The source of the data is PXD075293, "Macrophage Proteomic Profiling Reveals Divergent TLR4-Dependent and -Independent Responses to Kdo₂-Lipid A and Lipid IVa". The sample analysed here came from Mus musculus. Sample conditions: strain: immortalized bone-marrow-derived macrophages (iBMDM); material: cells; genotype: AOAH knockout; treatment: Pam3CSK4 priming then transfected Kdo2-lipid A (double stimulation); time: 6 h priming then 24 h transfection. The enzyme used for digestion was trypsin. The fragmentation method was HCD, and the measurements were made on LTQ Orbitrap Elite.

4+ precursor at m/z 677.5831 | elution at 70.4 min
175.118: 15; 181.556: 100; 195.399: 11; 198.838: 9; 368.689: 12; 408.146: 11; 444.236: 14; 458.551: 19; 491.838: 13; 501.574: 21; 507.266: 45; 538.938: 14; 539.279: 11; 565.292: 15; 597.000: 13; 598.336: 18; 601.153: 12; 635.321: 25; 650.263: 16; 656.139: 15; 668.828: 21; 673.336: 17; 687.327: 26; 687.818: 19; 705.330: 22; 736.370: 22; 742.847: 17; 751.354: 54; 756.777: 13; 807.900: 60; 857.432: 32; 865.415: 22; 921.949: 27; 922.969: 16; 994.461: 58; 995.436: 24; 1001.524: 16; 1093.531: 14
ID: RLQEDKEQM(+15.99)AQQLVEETQGFQR
Estimated probability: 90%
Modifications: oxidation on M9
Molecular formula: C112H183N35O41S
Calculated mass: 2706.3031 Da
Mass error: +0.1 ppm
Share of listed intensity explained: 54%
Bond coverage: 9 of 21
Order taken from the database: R1-Q11, G19-Q21
Peak identities: 175.12 (y1 +R), 507.27 (y4 +GFQ), 635.32 (y5 +Q), 736.37 (y6 +T), 368.69 (y6(2+)), 865.42 (y7 +E), 994.46 (y8 +E), 1093.53 (y9 +V), 687.33 (b11(2+)), 458.55 (b11(3+)), 751.35 (b12(2+) +Q), 807.90 (b13(2+) +L), 538.94 (b13(3+)), 857.43 (b14(2+) +V), 921.95 (b15(2+) +E), 742.85 (b12-NH3(2+)), 673.34 (precursor-NH3(4+))